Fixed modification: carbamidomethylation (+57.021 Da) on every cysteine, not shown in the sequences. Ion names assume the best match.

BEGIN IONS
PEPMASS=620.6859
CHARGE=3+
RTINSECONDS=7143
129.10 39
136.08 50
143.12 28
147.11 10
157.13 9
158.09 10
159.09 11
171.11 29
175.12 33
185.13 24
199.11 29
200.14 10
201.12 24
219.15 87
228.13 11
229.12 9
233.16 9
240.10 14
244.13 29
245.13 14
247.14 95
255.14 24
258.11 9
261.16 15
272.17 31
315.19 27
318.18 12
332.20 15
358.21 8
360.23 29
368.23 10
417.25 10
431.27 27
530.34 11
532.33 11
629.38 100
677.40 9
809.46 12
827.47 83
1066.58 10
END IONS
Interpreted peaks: 175.12 y1 +R, 272.17 y2 +P, 532.33 y4 +FL, 629.38 y5 +P, 315.19 y5++, 827.47 y7 +PT, 247.14 b2 +VF, 360.23 b3 +L, 431.27 b4 +A, 530.34 b5 +V, 677.40 b6 +F, 158.09 y1-NH3, 255.14 y2-NH3, 368.23 y3-NH3, 809.46 y7-H2O, 1066.58 y9-H2O, 219.15 a2, 143.12 int. AV-CO, 157.13 int. LA-CO, 171.11 int. AV, 185.13 int. LA, 199.11 int. PT, 201.12 int. VE-CO, 229.12 int. VE, 233.16 int. FL-CO, 240.10 int. EQ-H2O, 245.13 int. PF, 258.11 int. EQ, 261.16 int. FL, 318.18 int. AVF, 332.20 int. FLA, 358.21 int. PFL
Putative peptide: VFLAVFVEQPTPFLPR - almost certain, 99%
Calculated mass: 1859.0345 Da
Matched intensity: 83%
Bonds covered: 10 of 15
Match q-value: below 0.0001
From protein: Multifunctional procollagen lysine hydroxylase and glycosyltransferase LH3 (PLOD3, O60568)
Protein positions: 298-313
Protein's organism: Homo sapiens
Neutral mass: 1859.036 Da

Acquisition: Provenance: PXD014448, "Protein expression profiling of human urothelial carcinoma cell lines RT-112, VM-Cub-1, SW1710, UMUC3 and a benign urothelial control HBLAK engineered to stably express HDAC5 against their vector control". Derived from Homo sapiens. Sample details: strain: SW1710; material: cultured cells; genotype: empty vector control; health: urothelial carcinoma; medium: DMEM GlutaMAX with 10% fetal calf serum. Protease for the digest: trypsin. Spectra were recorded on Q Exactive using HCD fragmentation.